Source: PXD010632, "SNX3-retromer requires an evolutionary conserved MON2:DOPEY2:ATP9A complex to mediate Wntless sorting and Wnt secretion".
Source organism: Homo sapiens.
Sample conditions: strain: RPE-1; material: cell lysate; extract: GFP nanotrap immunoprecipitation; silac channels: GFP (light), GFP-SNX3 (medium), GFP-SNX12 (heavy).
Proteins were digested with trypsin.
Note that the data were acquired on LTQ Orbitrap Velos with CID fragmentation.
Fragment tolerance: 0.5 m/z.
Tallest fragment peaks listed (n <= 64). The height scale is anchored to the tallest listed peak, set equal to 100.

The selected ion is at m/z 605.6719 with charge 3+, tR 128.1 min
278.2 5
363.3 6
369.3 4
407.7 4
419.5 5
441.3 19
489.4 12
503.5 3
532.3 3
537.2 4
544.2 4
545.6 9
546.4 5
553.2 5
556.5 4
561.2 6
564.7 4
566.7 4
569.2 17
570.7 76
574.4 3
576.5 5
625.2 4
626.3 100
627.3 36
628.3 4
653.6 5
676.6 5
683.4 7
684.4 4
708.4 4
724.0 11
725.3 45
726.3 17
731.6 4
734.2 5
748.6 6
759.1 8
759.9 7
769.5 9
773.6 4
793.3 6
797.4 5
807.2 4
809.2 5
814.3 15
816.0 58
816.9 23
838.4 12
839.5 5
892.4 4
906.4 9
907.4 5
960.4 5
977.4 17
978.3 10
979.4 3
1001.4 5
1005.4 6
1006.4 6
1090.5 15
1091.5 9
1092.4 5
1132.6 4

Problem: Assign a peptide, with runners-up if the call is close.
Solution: AIIASNIMYIVGQYPR(+6) [confident]

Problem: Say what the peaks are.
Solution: 626.3 -> y5; 816.0 -> y14^2; 725.3 -> y6; 627.3 -> y5+i; 441.3 -> y3; 569.2 -> y4; 726.3 -> y6+i; 977.4 -> b9; 814.3 -> b8; 1090.5 -> b10; 838.4 -> y7; 489.4 -> b9^2; 724.0 -> y12^2; 978.3 -> b9+i; 545.6 -> b10^2; 769.5 -> b14^2; 1091.5 -> b10+i; 683.4 -> b7; 1001.4 -> y8; 553.2 -> b6-17; 278.2 -> y2; 960.4 -> b9-17; 839.5 -> y7+i; 684.4 -> b7+i; 1132.6 -> y9; 566.7 -> y9^2; 369.3 -> b4; 407.7 -> b8^2

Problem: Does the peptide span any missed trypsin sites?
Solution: No missed cleavages.

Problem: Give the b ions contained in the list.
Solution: b4, b7, b8, b9, b10 and b14.